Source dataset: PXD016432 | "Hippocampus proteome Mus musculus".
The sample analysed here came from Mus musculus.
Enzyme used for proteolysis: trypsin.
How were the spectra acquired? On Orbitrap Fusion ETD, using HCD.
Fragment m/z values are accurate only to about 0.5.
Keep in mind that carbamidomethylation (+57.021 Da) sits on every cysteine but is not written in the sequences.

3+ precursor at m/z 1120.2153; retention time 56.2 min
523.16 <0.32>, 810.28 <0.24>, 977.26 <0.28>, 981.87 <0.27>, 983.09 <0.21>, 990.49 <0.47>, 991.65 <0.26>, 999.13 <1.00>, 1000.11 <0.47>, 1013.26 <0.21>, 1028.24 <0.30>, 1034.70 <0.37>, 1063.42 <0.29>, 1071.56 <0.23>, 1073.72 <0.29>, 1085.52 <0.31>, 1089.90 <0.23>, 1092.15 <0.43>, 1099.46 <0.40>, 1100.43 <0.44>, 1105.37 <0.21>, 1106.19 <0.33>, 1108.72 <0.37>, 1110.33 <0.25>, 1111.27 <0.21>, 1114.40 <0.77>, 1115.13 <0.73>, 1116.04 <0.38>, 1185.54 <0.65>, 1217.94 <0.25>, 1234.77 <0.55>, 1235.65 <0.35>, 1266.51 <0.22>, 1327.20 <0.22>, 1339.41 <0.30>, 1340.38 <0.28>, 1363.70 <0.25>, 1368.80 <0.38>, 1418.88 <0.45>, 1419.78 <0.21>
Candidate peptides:
* (+43.01)-VDHQTGPIVWGEPGTNGQHAFYQLIHQGTK, unlikely, 35%
Labelled peaks: 999.13 (y18 2+), 1092.15 (y20 2+), 1185.54 (y21 2+), 1418.88 (y26 2+), 1034.70 (y28 3+), 523.16 (b4), 990.49 (b9), 1217.94 (b22 2+), 1071.56 (b29 3+), 1063.42 (y19 2+ or b20 2+), 1234.77 (y10 or y22 2+), 1114.40 (prec-H2O 3+), 991.65 (b9 13C)